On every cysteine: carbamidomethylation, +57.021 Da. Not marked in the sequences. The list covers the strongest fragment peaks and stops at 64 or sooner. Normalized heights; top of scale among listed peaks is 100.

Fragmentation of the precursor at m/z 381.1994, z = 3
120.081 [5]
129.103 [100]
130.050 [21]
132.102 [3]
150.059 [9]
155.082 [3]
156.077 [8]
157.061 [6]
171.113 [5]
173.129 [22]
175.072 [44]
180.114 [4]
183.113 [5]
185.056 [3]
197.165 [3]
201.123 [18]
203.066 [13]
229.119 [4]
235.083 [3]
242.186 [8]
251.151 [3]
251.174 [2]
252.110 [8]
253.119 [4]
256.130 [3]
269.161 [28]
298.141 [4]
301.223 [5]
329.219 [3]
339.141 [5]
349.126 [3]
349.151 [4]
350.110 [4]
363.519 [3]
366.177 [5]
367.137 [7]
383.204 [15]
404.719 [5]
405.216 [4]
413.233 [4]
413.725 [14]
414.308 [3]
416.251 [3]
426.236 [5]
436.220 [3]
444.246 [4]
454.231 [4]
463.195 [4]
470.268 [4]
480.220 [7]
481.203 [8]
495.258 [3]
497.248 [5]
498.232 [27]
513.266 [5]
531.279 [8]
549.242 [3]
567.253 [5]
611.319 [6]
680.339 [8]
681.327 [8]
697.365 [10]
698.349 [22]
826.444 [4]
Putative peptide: DSLKSLN(+0.98)NHL
Conf.: 95%
PTMs: deamidation on N7
Precursor error: -1.0 ppm
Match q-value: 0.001
Ion assignments:
120.081 [5] (n/a)
129.103 [100] (n/a)
130.050 [21] (n/a)
132.102 [3] (y1)
150.059 [9] (n/a)
155.082 [3] (n/a)
156.077 [8] (n/a)
157.061 [6] (n/a)
171.113 [5] (n/a)
173.129 [22] (int(SL-CO))
175.072 [44] (a2)
180.114 [4] (n/a)
183.113 [5] (int(SL-H2O))
185.056 [3] (b2-H2O)
197.165 [3] (n/a)
201.123 [18] (int(SL))
203.066 [13] (b2)
229.119 [4] (int(LN(+0.98)))
235.083 [3] (n/a)
242.186 [8] (int(LK))
251.151 [3] (y2-H2O)
251.174 [2] (n/a)
252.110 [8] (int(NH))
253.119 [4] (n/a)
256.130 [3] (n/a)
269.161 [28] (y2)
298.141 [4] (b3-H2O)
301.223 [5] (n/a)
329.219 [3] (int(SLK))
339.141 [5] (n/a)
349.126 [3] (n/a)
349.151 [4] (n/a)
350.110 [4] (n/a)
363.519 [3] (n/a)
366.177 [5] (y3-NH3)
367.137 [7] (int(N(+0.98)NH))
383.204 [15] (y3)
404.719 [5] (y7-H2O^2)
405.216 [4] (y7-NH3^2)
413.233 [4] (n/a)
413.725 [14] (y7^2)
414.308 [3] (n/a)
416.251 [3] (a4)
426.236 [5] (b4-H2O)
436.220 [3] (n/a)
444.246 [4] (b4)
454.231 [4] (n/a)
463.195 [4] (n/a)
470.268 [4] (y8^2)
480.220 [7] (y4-H2O)
481.203 [8] (y4-NH3)
495.258 [3] (n/a)
497.248 [5] (n/a)
498.232 [27] (y4)
513.266 [5] (b5-H2O)
531.279 [8] (b5)
549.242 [3] (n/a)
567.253 [5] (n/a)
611.319 [6] (y5)
680.339 [8] (y6-H2O)
681.327 [8] (y6-NH3)
697.365 [10] (n/a)
698.349 [22] (y6)
826.444 [4] (y7)

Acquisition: Protease for the digest: Asp-N. Which instrument and fragmentation? Orbitrap Exploris 480 and HCD.